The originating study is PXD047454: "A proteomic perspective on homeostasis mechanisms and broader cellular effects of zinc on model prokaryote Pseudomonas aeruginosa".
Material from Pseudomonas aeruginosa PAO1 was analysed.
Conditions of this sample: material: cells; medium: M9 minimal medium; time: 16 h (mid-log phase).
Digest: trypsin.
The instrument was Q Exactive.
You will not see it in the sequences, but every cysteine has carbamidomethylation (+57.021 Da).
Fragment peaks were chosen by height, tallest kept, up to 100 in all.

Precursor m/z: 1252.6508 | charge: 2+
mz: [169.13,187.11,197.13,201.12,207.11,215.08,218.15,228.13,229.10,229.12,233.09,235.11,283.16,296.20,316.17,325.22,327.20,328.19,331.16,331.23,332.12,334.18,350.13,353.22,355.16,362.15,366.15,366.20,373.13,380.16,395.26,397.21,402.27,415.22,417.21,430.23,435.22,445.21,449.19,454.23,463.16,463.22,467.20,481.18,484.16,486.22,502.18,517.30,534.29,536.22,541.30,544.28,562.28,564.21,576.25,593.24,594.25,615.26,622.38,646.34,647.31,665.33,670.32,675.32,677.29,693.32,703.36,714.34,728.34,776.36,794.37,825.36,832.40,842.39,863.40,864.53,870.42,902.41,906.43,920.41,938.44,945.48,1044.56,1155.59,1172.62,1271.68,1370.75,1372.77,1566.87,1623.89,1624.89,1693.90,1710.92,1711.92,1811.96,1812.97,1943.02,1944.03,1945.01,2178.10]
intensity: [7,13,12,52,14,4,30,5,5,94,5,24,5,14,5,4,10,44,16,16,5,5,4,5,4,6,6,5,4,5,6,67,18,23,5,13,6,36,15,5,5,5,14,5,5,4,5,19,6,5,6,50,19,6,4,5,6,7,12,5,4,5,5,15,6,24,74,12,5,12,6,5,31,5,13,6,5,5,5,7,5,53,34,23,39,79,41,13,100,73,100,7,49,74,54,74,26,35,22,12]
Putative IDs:
  DLVSFMTSGPVVVQVLEGEDAIAK (secure, 99%)
Share of listed intensity explained: 84%
Bonds covered: 20 of 23
Species: Pseudomonas aeruginosa
Observed mass: 2503.287 Da
Annotated peaks:
1566.87: y15+
1624.89: y16+ isotope
229.12: b2+
1271.68: y12+
1812.97: y18+ isotope
1711.92: y17+ isotope
703.36: y7+
1623.89: y16+
397.21: b4-H2O+
1811.96: y18+
945.48: y9+
201.12: a2+
544.28: b5-H2O+
1710.92: y17+
328.19: b3+
1370.75: y13+
1172.62: y11+
1944.03: y19+ isotope
1044.56: y10+
832.40: y8+
218.15: y2+
1943.02: y19+
693.32: b6+
235.11: internal SF
415.22: b4+
1155.59: y11-NH3+
562.28: b5+
517.30: y5+
402.27: y4+
331.23: y3+
675.32: b6-H2O+
296.20: internal PVV
467.20: internal SFMT
207.11: internal SF-CO
863.40: b8-H2O+
187.11: internal VS
197.13: internal PV
776.36: b7-H2O+
327.20: internal VVQ
920.41: b9-H2O+
169.13: internal PV-CO
1693.90: y17-NH3+
534.29: a5+
366.15: internal SFM
395.26: internal PVVV
794.37: b7+
362.15: internal FMT-H2O
380.16: internal FMT
228.13: internal VQ
665.33: a6+
353.22: internal GPVV
334.18: internal VSF
233.09: internal MT
316.17: internal VSF-H2O
646.34: y6+
215.08: internal MT-H2O
373.13: internal GEDA